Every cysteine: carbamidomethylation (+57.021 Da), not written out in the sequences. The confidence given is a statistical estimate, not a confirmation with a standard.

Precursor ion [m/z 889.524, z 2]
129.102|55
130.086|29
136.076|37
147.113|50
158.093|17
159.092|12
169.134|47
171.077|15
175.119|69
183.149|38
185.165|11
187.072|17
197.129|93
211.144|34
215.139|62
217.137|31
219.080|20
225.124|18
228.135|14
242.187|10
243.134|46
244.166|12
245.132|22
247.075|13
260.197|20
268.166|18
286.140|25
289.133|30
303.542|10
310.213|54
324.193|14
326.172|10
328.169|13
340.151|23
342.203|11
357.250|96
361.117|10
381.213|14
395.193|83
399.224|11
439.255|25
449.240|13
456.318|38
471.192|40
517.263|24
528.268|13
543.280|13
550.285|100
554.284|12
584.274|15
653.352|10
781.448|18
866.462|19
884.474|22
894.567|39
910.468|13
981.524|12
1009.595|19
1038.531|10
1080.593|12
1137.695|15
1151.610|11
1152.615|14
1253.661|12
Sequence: ELVGEIKDPIIDVPLK
Match probability: 90%
Elemental formula: C82H140N18O25 | Calculated mass: 1777.0237 Da | Matched intensity: 42% | Precursor neutral mass: 1777.033 Da | Order taken from the database: E1-L2, I10-D12
Peak identities:
147.113	y(1)
260.197	y(2)
357.250	y(3)
456.318	y(4)
894.567	y(8)
1009.595	y(9)
1137.695	y(10)
243.134	b(2)
342.203	b(3)
399.224	b(4)
528.268	b(5)
884.474	b(8)
981.524	b(9)
129.102	y(1)-H2O
130.086	y(1)-NH3
242.187	y(2)-H2O
225.124	b(2)-H2O
324.193	b(3)-H2O
381.213	b(4)-H2O
866.462	b(8)-H2O
653.352	b(12)-NH3(2+)
215.139	a(2)
286.140	int. VGE
310.213	int. VPL
326.172	int. DPI
439.255	int. DPII

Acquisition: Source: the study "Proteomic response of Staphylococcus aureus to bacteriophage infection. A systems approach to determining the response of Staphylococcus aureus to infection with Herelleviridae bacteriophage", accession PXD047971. Origin (species): Staphylococcus aureus. Enzyme used for proteolysis: trypsin. Data were collected on Q Exactive HF.